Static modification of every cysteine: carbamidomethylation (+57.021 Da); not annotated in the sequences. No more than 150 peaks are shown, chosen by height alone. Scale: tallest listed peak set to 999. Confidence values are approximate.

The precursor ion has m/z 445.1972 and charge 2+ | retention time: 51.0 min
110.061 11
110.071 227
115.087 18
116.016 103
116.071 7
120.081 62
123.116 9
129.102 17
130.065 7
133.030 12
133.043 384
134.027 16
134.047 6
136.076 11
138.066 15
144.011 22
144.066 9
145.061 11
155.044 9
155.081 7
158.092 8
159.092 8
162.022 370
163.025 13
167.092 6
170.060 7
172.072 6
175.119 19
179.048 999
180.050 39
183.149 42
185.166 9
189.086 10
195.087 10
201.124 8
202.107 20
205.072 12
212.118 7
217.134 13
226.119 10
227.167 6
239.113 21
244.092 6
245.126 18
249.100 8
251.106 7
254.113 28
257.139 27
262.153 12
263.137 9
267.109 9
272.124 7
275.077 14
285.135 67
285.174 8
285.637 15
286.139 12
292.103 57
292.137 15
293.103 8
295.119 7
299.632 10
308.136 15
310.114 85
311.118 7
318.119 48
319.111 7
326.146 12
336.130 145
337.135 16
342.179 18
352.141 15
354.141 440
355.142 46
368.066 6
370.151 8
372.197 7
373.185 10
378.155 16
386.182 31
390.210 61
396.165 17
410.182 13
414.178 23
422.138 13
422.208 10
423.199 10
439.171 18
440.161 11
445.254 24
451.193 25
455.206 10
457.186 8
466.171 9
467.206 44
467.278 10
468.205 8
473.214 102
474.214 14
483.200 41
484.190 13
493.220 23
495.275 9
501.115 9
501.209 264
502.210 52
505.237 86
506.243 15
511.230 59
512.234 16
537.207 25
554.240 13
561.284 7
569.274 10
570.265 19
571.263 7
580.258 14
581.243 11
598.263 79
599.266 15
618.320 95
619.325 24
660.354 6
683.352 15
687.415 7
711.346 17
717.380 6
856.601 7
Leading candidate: DTHFPIC
Conf.: 75%
Precursor neutral mass: 888.380 Da
Fragment ions: y1 = 179.048; b3 = 354.141; C(cam) immonium = 133.043; b4 = 501.209; H immonium = 110.071; b3-H2O = 336.130; a4 = 473.214; b5 = 598.263; internal-HF = 285.135; F immonium = 120.081; b4 iso1 = 502.210; b3 iso1 = 355.142; b4-H2O = 483.200; y1 iso1 = 180.050; internal-THF = 386.182; internal-HF-CO = 257.139; internal-TH = 239.113; a5 = 570.265; internal-FP = 245.126; b6 = 711.346; b3-H2O iso1 = 337.135; a6 = 683.352; b5 iso1 = 599.266; a4 iso1 = 474.214; internal-FP-CO = 217.134; internal-HF iso1 = 286.139; a3 = 326.146; b5++ = 299.632; a2 = 189.086; internal-HFPI = 495.275; b4++ = 251.106; C(cam) immonium iso1 = 134.047

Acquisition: The sample was obtained from Homo sapiens. Proteins were cut into peptides with trypsin. MS/MS fragmentation: HCD.